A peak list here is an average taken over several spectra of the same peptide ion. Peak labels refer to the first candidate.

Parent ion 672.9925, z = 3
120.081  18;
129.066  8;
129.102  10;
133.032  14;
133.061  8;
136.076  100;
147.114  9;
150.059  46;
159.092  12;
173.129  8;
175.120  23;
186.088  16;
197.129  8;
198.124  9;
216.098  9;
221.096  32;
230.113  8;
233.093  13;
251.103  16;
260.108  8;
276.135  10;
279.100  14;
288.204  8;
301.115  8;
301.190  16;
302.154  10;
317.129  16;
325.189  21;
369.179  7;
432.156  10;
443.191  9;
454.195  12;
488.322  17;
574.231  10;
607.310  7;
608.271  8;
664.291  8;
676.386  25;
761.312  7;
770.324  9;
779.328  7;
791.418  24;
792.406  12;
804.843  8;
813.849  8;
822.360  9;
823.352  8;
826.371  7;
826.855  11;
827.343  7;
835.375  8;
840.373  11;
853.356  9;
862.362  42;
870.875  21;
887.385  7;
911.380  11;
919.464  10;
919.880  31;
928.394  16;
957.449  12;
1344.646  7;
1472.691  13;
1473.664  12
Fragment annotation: 150.059 is y1 +M; 221.096 is y2 +A; 129.066 is b2 +AG; 607.310 is b12²⁺; 1344.646 is b13 +M; 1472.691 is b14 +Q; 302.154 is y3-H2O; 325.189 is int. PQV; 136.076 is immonium Y
Putative IDs:
1) AGLGYVHNSLSNMQPQVAM (0.90)
Modifications: none
Molecular formula: C86H137N25O27S2
Share of listed intensity explained: 27%
Protein: Outer membrane protein assembly factor BamA (bamA, P0A940)
Protein positions: 527-545
Protein's organism: Escherichia coli

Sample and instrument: Taxonomy: Escherichia coli. Frag. method: HCD.